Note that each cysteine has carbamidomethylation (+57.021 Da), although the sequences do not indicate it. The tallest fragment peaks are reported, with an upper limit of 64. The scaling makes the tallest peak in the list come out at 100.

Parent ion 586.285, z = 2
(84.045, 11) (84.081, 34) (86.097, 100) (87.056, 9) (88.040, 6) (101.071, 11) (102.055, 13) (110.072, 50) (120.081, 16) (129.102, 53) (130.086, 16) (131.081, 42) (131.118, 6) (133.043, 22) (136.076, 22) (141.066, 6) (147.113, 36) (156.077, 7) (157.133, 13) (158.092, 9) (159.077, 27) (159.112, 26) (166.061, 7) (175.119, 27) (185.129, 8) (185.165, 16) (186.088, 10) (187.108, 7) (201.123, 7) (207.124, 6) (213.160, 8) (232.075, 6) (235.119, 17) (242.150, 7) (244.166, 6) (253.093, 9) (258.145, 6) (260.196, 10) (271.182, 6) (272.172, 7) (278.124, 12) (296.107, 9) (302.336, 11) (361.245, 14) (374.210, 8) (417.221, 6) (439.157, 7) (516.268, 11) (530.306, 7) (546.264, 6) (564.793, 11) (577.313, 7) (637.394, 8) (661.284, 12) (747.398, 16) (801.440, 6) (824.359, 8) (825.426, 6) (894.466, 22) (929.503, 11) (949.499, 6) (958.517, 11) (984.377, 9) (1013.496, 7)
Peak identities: y1 (147.113) | y2 (260.196) | y3 (361.245) | y5 (637.394) | y8 (1013.496) | b2 (159.077) | y1-H2O (129.102) | y1-NH3 (130.086) | y8-CH4SO (949.499) | b2-H2O (141.066) | a2 (131.081) | immonium K-NH3 (84.081) | immonium L/I (86.097) | immonium N (87.056) | immonium D (88.040) | immonium Y (136.076)
Sequence: SADNM(+15.99)YLTIK
How sure: almost certain, 99%
Other possibilities: nothing close
Mods: oxidation on M5; Share of listed intensity explained: 43%; Bond coverage: 5 of 9; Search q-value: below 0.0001

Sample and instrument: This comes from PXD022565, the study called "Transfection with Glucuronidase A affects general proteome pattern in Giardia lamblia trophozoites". organism=Giardia duodenalis assemblage B. Sample conditions: strain: WBC6; material: trophozoites; genotype: wild type (untransfected); medium: modified TYI-S-33. Protein digestion was performed with trypsin. Mass spectrometer: Q Exactive HF. Fragmentation method: HCD.